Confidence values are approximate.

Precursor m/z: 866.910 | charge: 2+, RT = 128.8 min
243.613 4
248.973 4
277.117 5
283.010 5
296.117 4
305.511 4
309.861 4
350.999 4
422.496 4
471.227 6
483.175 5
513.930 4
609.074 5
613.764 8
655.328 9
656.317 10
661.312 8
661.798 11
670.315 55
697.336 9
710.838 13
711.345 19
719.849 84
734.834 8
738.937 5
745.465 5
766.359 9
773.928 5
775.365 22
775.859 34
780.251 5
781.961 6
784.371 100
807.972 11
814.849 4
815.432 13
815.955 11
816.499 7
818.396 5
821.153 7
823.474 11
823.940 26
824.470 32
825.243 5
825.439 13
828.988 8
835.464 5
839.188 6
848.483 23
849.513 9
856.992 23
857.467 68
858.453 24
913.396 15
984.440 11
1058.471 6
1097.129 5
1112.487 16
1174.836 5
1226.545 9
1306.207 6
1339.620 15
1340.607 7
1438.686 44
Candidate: ARENPSEEAQNLVEF
Estimated probability: 0.99
Mods: none
Monoisotopic mass: 1731.8064 Da
Explained intensity: 53%
Cleavages seen: 9 of 14
Organism: Homo sapiens
Observed mass: 1731.805 Da
Stretches of unproven order: A1-N4, P5-S6, E14-F15
Fragment annotation:
y2-H2O 277.117
b4 471.227
b11 2+ 613.764
b6 655.328
b12-H2O 2+ 661.312
b12-NH3 2+ 661.798
b12 2+ 670.315
b13-H2O 2+ 710.838
b13-NH3 2+ 711.345
b13 2+ 719.849
b7-H2O 766.359
b14-H2O 2+ 775.365
b14-NH3 2+ 775.859
b7 784.371
b8 913.396
b9 984.440
b10 1112.487
b11 1226.545
b12 1339.620
b13 1438.686

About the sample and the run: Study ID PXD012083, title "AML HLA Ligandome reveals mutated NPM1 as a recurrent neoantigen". The biological material was derived from Homo sapiens. Note that the peptides were measured with no protease digestion. Peptides were fragmented with CID.